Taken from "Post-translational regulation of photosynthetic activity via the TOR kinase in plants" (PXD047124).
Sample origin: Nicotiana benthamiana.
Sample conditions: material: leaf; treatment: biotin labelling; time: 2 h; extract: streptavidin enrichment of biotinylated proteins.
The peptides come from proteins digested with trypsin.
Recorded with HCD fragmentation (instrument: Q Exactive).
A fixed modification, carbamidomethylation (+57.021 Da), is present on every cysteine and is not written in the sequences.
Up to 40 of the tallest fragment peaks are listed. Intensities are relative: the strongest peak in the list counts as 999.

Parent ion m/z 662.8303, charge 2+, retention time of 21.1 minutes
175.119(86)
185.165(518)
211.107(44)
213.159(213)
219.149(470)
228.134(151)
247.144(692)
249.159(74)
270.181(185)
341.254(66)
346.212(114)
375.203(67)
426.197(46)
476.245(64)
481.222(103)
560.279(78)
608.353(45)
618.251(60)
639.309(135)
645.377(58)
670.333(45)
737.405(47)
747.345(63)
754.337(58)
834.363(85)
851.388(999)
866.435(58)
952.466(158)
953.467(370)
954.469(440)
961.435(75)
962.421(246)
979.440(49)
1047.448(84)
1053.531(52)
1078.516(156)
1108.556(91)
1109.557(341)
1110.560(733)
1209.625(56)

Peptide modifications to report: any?
Negative.

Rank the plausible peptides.
1) VFVQPDYNQSK	almost certain, 99%

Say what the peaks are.
y7 851.39
b2 247.14
a2 219.15
y8-NH3 962.42
y9 1078.52
int VQ 228.13
y5 639.31
b3 346.21
y8-H2O++ 481.22
y7-NH3 834.36
y8-H2O 961.44
int FVQ 375.20
y4 476.25
int PDYNQ 618.25
y6 754.34
y8 979.44
y7++ 426.20

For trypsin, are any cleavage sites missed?
No missed cleavages.

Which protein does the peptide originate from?
Acyl-coenzyme A oxidase (LOC104232031, A0A1U7X921, Nicotiana sylvestris), residues 96 to 106; it is shared, with other genes numbering 2.